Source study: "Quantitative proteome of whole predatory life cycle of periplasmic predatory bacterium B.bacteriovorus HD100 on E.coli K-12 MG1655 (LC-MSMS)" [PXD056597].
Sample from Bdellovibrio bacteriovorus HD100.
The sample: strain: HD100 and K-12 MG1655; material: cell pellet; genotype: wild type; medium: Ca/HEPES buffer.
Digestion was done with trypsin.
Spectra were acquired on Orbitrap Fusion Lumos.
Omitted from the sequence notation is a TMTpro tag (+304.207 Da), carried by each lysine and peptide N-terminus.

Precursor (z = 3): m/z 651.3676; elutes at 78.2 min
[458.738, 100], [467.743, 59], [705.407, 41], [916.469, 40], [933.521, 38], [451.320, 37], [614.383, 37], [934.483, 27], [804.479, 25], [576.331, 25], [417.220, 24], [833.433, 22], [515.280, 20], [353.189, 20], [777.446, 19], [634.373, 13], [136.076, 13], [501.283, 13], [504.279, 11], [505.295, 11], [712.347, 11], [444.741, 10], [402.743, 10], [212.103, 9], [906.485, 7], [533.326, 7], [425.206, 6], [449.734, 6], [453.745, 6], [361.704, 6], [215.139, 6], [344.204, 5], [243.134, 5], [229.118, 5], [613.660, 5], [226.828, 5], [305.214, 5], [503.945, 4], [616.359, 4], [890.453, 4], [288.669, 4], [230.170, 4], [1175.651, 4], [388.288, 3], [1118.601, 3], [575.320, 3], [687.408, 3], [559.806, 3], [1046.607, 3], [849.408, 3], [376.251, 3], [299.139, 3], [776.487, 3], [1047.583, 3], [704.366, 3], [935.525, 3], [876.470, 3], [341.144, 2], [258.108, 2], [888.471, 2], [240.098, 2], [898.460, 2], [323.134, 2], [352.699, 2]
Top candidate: IDTAVELEYYK
Reliability: very strong, 99%
Mods: only the fixed ones
Molecular formula: C78[13C]14H144N14[15N]4O27
Theoretical neutral mass: 1951.0799 Da
Error: +0.5 ppm
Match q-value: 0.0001
Protein match: Aconitate hydratase (acnA, Q6MIH9)
Residues: 871-881
Organism: Bdellovibrio bacteriovorus
Precursor neutral mass: 1951.081 Da
Residues whose order the peaks leave open: I1-D2
Peak assignments: 705.407 = b4, 933.521 = b6, 451.320 = y1, 614.383 = y2, 804.479 = b5, 777.446 = y3, 634.373 = b3, 136.076 = Imm-Y, 501.283 = y5-H2O++, 444.741 = y4-H2O++, 906.485 = y4, 533.326 = b2, 453.745 = y4++, 305.214 = whole tag, 616.359 = b3-H2O, 1175.651 = b8, 1046.607 = b7, 776.487 = a5, 888.471 = y4-H2O